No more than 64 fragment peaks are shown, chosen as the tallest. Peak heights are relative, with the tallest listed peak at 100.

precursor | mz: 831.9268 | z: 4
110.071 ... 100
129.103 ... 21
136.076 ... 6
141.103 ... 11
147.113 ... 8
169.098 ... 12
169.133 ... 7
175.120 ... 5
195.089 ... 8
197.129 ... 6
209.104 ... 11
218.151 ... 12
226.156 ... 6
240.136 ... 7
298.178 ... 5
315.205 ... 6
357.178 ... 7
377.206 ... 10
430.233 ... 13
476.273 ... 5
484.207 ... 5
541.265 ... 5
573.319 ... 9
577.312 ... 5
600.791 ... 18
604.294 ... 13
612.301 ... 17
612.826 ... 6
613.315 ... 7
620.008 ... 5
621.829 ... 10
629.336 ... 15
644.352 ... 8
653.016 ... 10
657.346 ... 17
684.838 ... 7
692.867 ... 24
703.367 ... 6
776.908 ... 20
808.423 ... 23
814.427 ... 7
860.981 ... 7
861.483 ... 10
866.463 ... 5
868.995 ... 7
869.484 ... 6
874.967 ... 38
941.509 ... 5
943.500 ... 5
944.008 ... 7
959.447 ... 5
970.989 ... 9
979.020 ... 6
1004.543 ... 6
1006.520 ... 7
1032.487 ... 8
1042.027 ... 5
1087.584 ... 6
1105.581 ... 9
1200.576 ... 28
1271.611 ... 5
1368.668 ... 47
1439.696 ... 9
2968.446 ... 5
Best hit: KPEDAAPVPVTHAAPAPVHAPAPAAEEVSSPDAK (firm)
Calculated monoisotopic mass: 3323.6786 Da; Mass error: -0.2 ppm
Peaks accounted for:
* 110.071 = imm(H)
* 129.103 = y1-18
* 147.113 = y1
* 169.098 = b3-18^2
* 169.133 = int. PV-28
* 197.129 = int. PV
* 209.104 = int. HA
* 218.151 = y2
* 226.156 = b2
* 240.136 = int. AAP
* 298.178 = int. PVT
* 430.233 = y4
* 484.207 = int. PEDAA
* 541.265 = b5
* 573.319 = int. PAPVHA
* 577.312 = int. PVTHAA
* 600.791 = y12^2
* 604.294 = y6
* 612.301 = b6
* 612.826 = b12-18^2
* 613.315 = b12-17^2
* 621.829 = b12^2
* 629.336 = b19^3
* 653.016 = b20^3
* 657.346 = b13^2
* 684.838 = y14^2
* 692.867 = b14^2
* 703.367 = y7
* 776.908 = b16^2
* 808.423 = b8
* 866.463 = b18-17^2
* 874.967 = b18^2
* 943.500 = b19^2
* 944.008 = b19^2 M+1
* 970.989 = y20^2
* 979.020 = b20^2
* 1004.543 = b10
* 1006.520 = y21^2
* 1032.487 = y10
* 1042.027 = y22^2
* 1087.584 = b11-18
* 1105.581 = b11
* 1200.576 = y12
* 1271.611 = y13
* 1368.668 = y14
* 1439.696 = y15

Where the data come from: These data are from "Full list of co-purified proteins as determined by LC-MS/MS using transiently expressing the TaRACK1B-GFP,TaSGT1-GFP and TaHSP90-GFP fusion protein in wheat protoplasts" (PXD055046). The biological material was derived from Triticum aestivum. Sample details: material: protoplasts; genotype: transient expression of TaSGT1-GFP; treatment: bait TaSGT1-GFP; time: 16 h after transfection; extract: immunoprecipitation eluate. The digesting enzyme was trypsin. Fragmentation mode: HCD.